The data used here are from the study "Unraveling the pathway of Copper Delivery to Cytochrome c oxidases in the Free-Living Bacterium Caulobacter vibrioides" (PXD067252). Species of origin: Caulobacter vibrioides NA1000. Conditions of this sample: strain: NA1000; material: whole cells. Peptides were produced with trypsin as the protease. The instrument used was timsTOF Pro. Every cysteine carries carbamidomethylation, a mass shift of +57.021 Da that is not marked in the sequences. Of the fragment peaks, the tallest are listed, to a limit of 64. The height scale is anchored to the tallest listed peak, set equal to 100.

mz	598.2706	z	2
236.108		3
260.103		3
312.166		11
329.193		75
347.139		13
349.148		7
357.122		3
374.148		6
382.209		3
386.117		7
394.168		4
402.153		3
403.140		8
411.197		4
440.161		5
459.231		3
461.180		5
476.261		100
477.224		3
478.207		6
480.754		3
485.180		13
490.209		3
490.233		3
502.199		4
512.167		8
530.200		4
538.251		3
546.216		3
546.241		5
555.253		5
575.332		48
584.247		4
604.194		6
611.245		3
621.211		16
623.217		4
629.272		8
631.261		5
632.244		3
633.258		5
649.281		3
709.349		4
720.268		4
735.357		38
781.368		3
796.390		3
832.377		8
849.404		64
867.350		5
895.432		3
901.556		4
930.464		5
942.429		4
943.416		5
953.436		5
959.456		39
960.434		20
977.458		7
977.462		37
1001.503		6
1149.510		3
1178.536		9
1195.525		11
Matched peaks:
329.193 → y3 +PGR
476.261 → y4 +F
575.332 → y5 +V
735.357 → y6 +C
849.404 → y7 +N
977.462 → y8 +Q
347.139 → b3 +SMQ
461.180 → b4 +N
621.211 → b5 +C
867.350 → b7 +VF
312.166 → y3-NH3
459.231 → y4-NH3
832.377 → y7-NH3
960.434 → y8-NH3
546.241 → y9-NH3++
374.148 → internal-MQN
403.140 → internal-QNC
Plausible peptides: {"SMQNCVFPGR": "99%"}
Formula: C49H78N16O15S2; Calculated mass: 1194.5274 Da; Precursor error: -0.6 ppm; Bond coverage: 6 of 9; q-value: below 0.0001; From protein: Methane oxygenase, PmoA family (CCNA_01600, A0A0H3C711); Protein positions: 266-275; Species: Caulobacter vibrioides; Residues the ladder does not order: S1-M2, P8-R10